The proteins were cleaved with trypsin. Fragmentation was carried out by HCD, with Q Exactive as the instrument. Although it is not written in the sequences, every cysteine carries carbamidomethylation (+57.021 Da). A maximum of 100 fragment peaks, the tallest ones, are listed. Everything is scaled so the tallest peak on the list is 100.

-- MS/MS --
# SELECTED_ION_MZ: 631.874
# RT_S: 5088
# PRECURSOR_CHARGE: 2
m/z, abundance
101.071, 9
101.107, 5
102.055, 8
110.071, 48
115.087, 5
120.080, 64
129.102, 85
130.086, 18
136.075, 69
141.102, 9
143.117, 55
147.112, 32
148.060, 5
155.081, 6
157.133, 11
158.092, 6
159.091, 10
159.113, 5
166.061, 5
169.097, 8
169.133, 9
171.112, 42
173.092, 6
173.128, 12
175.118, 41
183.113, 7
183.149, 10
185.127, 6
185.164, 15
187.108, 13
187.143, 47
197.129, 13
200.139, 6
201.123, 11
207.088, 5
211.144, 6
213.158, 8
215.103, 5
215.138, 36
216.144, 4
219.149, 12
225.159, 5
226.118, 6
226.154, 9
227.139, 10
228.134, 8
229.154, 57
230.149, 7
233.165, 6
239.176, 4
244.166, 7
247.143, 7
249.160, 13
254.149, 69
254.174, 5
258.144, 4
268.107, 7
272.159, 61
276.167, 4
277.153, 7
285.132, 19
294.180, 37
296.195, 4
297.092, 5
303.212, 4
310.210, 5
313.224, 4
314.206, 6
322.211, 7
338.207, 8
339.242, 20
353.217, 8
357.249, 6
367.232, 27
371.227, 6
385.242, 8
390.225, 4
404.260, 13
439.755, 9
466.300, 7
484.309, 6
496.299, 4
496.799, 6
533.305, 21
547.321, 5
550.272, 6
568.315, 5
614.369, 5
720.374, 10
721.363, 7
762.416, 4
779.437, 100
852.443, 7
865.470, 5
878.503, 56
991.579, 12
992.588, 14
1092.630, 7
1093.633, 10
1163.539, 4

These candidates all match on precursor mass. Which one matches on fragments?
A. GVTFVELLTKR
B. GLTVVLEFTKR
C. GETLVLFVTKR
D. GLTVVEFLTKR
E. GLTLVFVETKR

E

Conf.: high, 99%
Peak identities: immonium K (101.11), immonium E (102.06), immonium F (120.08), a2 (143.12), y1-NH3 (158.09), b2 (171.11), y1 (175.12), int(LV-CO) (185.16), int(LT-CO) (187.14), int(LT-H2O) (197.13), int(LV) (213.16), int(LT) (215.14), int(VF-CO) (219.15), int(TK) (230.15), a3 (244.17), int(VF) (247.14), b3-H2O (254.15), b3 (272.16), int(TLV-H2O) (296.20), y2 (303.21), int(TLV) (314.21), a4 (357.25), b4-H2O (367.23), b4 (385.24), y6 2+ (390.23), y3 (404.26), y7 2+ (439.76), b5-H2O (466.30), b5 (484.31), y8 2+ (496.30), y4 (533.31), y6-NH3 (762.42), y6 (779.44), y7 (878.50), y8 (991.58), y8 M+1 (992.59), y9 (1092.63), y9 M+1 (1093.63)